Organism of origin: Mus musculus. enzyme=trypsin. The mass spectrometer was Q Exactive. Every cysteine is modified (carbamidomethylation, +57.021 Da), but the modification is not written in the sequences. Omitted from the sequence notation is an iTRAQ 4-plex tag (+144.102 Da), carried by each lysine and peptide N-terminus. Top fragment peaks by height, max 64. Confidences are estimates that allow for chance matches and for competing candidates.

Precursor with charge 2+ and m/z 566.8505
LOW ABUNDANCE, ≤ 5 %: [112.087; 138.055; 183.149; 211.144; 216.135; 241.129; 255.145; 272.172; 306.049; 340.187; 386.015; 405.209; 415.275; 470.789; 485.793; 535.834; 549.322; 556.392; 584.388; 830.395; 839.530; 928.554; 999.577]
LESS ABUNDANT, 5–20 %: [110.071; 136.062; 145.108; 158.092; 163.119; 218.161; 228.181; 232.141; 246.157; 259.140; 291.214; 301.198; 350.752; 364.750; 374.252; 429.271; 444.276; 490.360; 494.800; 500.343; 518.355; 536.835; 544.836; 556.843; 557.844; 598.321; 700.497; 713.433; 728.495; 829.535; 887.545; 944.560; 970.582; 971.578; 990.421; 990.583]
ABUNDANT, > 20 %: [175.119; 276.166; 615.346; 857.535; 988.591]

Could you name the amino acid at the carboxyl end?
R, that is, arginine.

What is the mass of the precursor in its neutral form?
Subtract 1.00728 from the m/z and multiply the result by 2: 1131.686 Da.

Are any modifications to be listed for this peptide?
The answer is no.

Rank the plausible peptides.
TKPLETR
Confidence: near certain, 99%

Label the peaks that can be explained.
- y1 +R, 175.12
- y2 +T, 276.17
- y3 +E, 405.21
- y5 +PL, 615.35
- y6 +K, 887.55
- y6++, 444.28
- b1 +T, 246.16
- b2 +K, 518.36
- b4 +PL, 728.50
- b4++, 364.75
- b5 +E, 857.54
- b5++, 429.27
- y1-NH3, 158.09
- y2-NH3, 259.14
- y5-NH3, 598.32
- b2-H2O, 500.34
- b5-H2O, 839.53
- b6-H2O++, 470.79
- a1, 218.16
- a2, 490.36
- a4, 700.50
- a5, 829.54
- p-H2O++, 557.84
- int. PL-CO, 183.15
- int. PL, 211.14
- int. PLE, 340.19
- imm(R-NH3), 112.09
- intact tag, 145.11

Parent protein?
3-ketodihydrosphingosine reductase (Kdsr, Q6GV12), residues 230 to 236.

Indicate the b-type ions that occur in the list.
b1, b2, b4 and b5.